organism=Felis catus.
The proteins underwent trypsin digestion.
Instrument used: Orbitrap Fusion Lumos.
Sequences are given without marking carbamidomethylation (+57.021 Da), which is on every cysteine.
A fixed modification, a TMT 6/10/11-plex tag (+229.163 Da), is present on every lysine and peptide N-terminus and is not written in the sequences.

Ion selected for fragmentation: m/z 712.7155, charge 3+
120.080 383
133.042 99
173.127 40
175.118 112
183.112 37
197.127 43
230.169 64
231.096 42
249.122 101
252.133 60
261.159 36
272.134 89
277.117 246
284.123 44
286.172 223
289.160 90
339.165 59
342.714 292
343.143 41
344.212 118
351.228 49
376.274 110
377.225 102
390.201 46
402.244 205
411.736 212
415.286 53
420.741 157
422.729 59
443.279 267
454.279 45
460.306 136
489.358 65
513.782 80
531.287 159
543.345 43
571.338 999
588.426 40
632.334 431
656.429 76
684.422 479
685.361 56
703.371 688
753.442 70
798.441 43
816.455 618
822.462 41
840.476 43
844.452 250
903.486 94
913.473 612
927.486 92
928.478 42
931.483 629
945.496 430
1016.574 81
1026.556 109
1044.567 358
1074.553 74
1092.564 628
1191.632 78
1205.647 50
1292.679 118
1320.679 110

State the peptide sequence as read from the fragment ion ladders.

Given a precursor m/z of 712.7155 and a charge of 3+, the neutral mass equals 2135.125 Da.

y series, C-terminal residue first, counted from water plus a proton (19.018):
y1 175.118: +156.100 = R
y2 289.160: +114.042 = N
y3 402.244: +113.084 = L/I
y4 531.287: +129.043 = E
y5 632.334: +101.047 = T
y6 703.371: +71.037 = A
y7 816.455: +113.084 = L/I
y8 945.496: +129.041 = E
y9 1092.564: +147.068 = F
y10 1205.647: +113.083 = L/I
y11 1292.679: +87.032 = S
Subtracting the last y ion from MH+: 843.45 = a stretch that the mass alone does not identify

Beginning at a proton (1.007), read the b ions from the N-terminus:
b1 344.212: +343.205 = N with the terminal +229.16
b2 443.279: +99.067 = V
b3 571.338: +128.059 = Q
b4 684.422: +113.084 = L/I
b5 844.452: +160.030 = C(+57.02)
b6 931.483: +87.031 = S
b7 1044.567: +113.084 = L/I
b8 1191.632: +147.065 = F
b9 1320.679: +129.047 = E

The matched sequence, NVQICSIFEIATELNR, has a theoretical mass of 2135.125 Da. Telling L from I takes more than these masses.

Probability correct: 0.99
What each peak is: imm. F (120.080) | imm. C(cam) (133.042) | y1 (175.118) | intact tag (230.169) | internal TE (231.096) | internal FE-CO (249.122) | internal IF (261.159) | y2-NH3 (272.134) | internal FE (277.117) | internal IAT (286.172) | y2 (289.160) | b1 (344.212) | internal IFE (390.201) | y3 (402.244) | a2 (415.286) | b2 (443.279) | y4 (531.287) | a3 (543.345) | b3 (571.338) | y5 (632.334) | a4 (656.429) | b4 (684.422) | y6-H2O (685.361) | y6 (703.371) | y7-H2O (798.441) | y7 (816.455) | b5 (844.452) | a6 (903.486) | b6-H2O (913.473) | y8-H2O (927.486) | y8-NH3 (928.478) | b6 (931.483) | y8 (945.496) | a7 (1016.574) | b7-H2O (1026.556) | b7 (1044.567) | y9-H2O (1074.553) | y9 (1092.564) | b8 (1191.632) | y10 (1205.647) | y11 (1292.679) | b9 (1320.679)